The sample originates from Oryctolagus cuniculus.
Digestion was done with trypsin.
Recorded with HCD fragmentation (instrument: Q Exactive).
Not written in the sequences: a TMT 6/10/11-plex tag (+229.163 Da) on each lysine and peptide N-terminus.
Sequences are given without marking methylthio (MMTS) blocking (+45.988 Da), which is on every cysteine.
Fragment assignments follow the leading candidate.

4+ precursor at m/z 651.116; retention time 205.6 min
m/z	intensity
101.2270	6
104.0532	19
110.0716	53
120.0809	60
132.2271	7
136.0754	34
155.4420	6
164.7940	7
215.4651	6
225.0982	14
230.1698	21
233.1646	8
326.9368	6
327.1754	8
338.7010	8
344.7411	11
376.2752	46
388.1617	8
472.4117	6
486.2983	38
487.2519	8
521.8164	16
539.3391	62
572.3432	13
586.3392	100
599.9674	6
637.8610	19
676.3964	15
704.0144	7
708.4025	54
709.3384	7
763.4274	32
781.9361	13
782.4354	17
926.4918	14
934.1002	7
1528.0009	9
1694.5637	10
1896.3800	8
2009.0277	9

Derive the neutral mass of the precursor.
2600.435 Da; that is (m/z − 1.00728) times 4.

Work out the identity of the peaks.
376.2752 y1 +K; 539.3391 y2 +Y; 676.3964 y3 +H; 338.7010 y3++; 763.4274 y4 +S; 926.4918 y5 +Y; 344.7411 b2++ +TK; 486.2983 b5++ +PAD; 521.8164 b6++ +A; 586.3392 b7++ +E; 708.4025 b9++ +ML; 781.9361 b10++ +F; 225.0982 int SH; 388.1617 int YSH; 104.0532 immonium M; 110.0716 immonium H; 120.0809 immonium F; 136.0754 immonium Y; 230.1698 cleaved tag; 782.4354 b10++ iso1

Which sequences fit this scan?
TKPADAEMLFIYSHYK, 99%

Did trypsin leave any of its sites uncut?
There are none.